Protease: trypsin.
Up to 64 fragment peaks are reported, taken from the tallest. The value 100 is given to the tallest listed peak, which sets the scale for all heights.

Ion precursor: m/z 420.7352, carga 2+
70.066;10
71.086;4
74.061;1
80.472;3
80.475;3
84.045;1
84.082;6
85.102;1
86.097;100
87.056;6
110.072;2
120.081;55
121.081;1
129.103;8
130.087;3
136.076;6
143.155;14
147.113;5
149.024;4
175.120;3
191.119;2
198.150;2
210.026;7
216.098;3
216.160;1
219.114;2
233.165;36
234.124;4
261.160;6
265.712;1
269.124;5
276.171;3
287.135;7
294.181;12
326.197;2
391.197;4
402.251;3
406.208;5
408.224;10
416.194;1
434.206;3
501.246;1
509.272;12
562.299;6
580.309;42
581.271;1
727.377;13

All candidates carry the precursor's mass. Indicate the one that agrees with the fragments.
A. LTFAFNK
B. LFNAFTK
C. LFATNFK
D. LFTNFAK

C, namely LFATNFK. The b and y ions that match come to 5 for A, 4 for B, 7 for C and 4 for D.

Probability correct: 99%
Peaks accounted for:
147.11  y1 +K
294.18  y2 +F
408.22  y3 +N
509.27  y4 +T
580.31  y5 +A
727.38  y6 +F
261.16  b2 +LF
129.10  y1-H2O
130.09  y1-NH3
276.17  y2-H2O
391.20  y3-NH3
562.30  y5-H2O
233.17  a2
191.12  internal FA-CO
216.10  internal TN
219.11  internal FA
269.12  internal ATN-H2O
287.14  internal ATN
434.21  internal FATN
74.06  imm(T)
84.08  imm(K-NH3)
86.10  imm(L/I)
87.06  imm(N)
120.08  imm(F)